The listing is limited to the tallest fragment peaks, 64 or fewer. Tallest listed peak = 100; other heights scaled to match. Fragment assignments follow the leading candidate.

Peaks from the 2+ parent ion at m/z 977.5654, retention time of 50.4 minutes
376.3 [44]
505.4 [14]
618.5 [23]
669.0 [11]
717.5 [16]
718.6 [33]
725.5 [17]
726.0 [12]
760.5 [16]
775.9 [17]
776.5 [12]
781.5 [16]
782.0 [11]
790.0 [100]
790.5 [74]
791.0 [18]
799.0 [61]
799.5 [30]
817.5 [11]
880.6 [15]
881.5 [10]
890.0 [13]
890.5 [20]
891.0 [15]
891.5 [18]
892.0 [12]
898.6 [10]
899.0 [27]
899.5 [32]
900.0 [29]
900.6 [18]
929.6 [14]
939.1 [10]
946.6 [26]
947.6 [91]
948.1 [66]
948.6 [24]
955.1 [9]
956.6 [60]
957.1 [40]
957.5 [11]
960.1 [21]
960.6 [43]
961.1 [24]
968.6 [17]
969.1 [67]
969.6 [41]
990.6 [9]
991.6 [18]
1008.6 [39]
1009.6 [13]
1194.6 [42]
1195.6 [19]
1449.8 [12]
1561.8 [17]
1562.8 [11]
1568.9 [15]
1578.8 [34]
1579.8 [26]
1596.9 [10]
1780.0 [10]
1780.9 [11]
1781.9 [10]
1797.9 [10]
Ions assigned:
376.3 y(1)
505.4 y(2)
618.5 y(3)
669.0 b(9)^2
717.5 y(4)
725.5 b(10)^2
760.5 b(4)
775.9 y(11)-H2O^2
790.0 b(11)^2
799.5 b(5)-H2O
817.5 b(5)
880.6 y(5)
881.5 y(5) isotope
929.6 b(6)-NH3
946.6 b(6)
969.1 parent-H2O^2
969.6 parent-NH3^2
990.6 y(6)-H2O
991.6 y(6)-NH3
1008.6 y(6)
1009.6 y(6) isotope
1194.6 y(8)
1195.6 y(8) isotope
1449.8 b(10)
1561.8 b(11)-NH3
1562.8 b(11)-NH3 isotope
1568.9 y(11)
1578.8 b(11)
1579.8 b(11) isotope
Suggested sequence: [+229.1629]-RAFRGEQYVLEK[+229.1629] (0.99)
Molecular formula: C83[13C]8H146N22[15N]2O23
Calculated mass: 1953.1202 Da
Precursor mass error: -2.0 ppm
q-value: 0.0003
From protein: Beta-crystallin B3 (CRYBB3, P19141)
Residues: 72-83
Species: Bos taurus
Residues the ladder does not order: A2-R4

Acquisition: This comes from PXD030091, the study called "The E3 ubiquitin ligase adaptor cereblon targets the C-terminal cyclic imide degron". The study covers Homo sapiens and Bos taurus. The study maps C-terminal cyclic imide post-translational modifications in proteins and tests whether the E3 ligase adaptor cereblon recognises them as degrons. Proteomes of tissues (red blood cells, bovine lens) and human cell lines were profiled by TMT-labelled quantitative proteomics to see how cereblon regulates these modifications globally. Sample conditions: material: eye lens; extract: tryptic peptides, high-pH reversed-phase fraction; fraction: 4. The peptides come from proteins digested with trypsin. Instrument: Orbitrap Fusion Lumos, CID. The fragment scans are low resolution (about ±0.5 m/z).